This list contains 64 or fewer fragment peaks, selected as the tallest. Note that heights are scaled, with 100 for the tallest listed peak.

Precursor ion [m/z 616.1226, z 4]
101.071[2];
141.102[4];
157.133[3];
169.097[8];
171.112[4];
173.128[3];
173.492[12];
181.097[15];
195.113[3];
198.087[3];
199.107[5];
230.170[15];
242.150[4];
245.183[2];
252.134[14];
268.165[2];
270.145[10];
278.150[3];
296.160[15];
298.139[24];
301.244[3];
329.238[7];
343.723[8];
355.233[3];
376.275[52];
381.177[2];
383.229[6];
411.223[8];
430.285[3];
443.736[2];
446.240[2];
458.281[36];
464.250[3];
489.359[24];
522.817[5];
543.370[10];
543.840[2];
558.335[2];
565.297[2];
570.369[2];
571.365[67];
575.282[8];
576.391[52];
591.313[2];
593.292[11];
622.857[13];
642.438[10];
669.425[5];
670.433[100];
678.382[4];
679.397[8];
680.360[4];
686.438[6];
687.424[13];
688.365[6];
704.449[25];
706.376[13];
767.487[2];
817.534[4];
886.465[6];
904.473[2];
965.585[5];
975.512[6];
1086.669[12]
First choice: (tmt)-VELVPPTPAEIPTAIQSLK(tmt), probability 0.99
Chemical formula: C108[13C]8H195N23[15N]2O32
Monoisotopic mass: 2460.4609 Da
Share of listed intensity explained: 83%
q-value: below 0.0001
Stretches of unproven order: P6-T7, P8-I11, P12-A14
Explained peaks: [(101.07, "imm Q"), (141.10, "int(PA-CO)"), (169.10, "int(PA)"), (171.11, "int(PT-CO)"), (181.10, "int(PT-H2O)"), (195.11, "int(PP)"), (199.11, "int(PT)"), (230.17, "intact tag"), (242.15, "int(IQ)"), (245.18, "y2++"), (252.13, "int(TPA-H2O)"), (270.15, "int(TPA)"), (278.15, "int(PPT-H2O)"), (296.16, "int(PPT)"), (298.14, "int(PAE)"), (301.24, "a1"), (329.24, "b1"), (343.72, "y4-H2O++"), (376.28, "y1"), (383.23, "int(IPTA)"), (411.22, "int(PAEI)"), (430.29, "a2"), (458.28, "b2"), (464.25, "int(PPTPA)"), (489.36, "y2"), (543.37, "a3"), (543.84, "y8++"), (571.37, "b3"), (576.39, "y3"), (593.29, "int(PPTPAE)"), (642.44, "a4"), (670.43, "b4"), (686.44, "y4-H2O"), (687.42, "y4-NH3"), (704.45, "y4"), (767.49, "b5"), (817.53, "y5"), (965.59, "b7"), (1086.67, "y8")]

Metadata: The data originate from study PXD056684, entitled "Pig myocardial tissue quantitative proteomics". Source species: Sus scrofa domesticus. Sample conditions: strain: Large White; material: myocardial tissue. Peptides were produced with trypsin as the protease. Data were collected with HCD fragmentation on Orbitrap Fusion.